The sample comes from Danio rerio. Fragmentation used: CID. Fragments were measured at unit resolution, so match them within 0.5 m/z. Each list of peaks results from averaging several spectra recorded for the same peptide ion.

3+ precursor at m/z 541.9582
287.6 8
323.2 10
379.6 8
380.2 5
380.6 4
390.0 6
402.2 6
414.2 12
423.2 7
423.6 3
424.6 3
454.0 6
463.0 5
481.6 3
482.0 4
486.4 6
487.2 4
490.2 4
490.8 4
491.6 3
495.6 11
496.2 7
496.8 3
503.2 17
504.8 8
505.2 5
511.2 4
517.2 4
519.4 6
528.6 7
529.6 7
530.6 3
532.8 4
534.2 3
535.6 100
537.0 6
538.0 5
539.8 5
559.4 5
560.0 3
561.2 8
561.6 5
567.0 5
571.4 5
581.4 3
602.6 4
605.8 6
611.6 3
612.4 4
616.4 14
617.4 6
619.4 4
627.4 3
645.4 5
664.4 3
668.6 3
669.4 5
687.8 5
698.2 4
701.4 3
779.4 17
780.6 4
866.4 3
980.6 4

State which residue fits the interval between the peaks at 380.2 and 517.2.
A gap of 137.0 fits histidine (H), residue mass 137.1.

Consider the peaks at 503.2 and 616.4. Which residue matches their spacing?
Delta = 113.2; match: leucine or isoleucine (L/I) (residue mass 113.1).

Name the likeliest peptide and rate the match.
- HIEHGALSYLTNLR (99%)

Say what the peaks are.
* 323.2 = b6^2+
* 379.6 = b7^2+
* 380.2 = b3
* 402.2 = y3
* 414.2 = b8-H2O^2+
* 495.6 = b9-H2O^2+
* 503.2 = y4
* 504.8 = b9^2+
* 517.2 = b4
* 535.6 = parent-H2O^3+
* 616.4 = y5
* 617.4 = y5 isotope
* 645.4 = b6
* 779.4 = y6
* 780.6 = y6 isotope
* 866.4 = y7

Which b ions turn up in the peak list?
b3, b4, b6, b7 and b9.

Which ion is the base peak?
The signal at m/z 535.6 corresponds to parent-H2O^3+, namely the whole peptide after loss of water.

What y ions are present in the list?
y3, y4, y5, y6 and y7.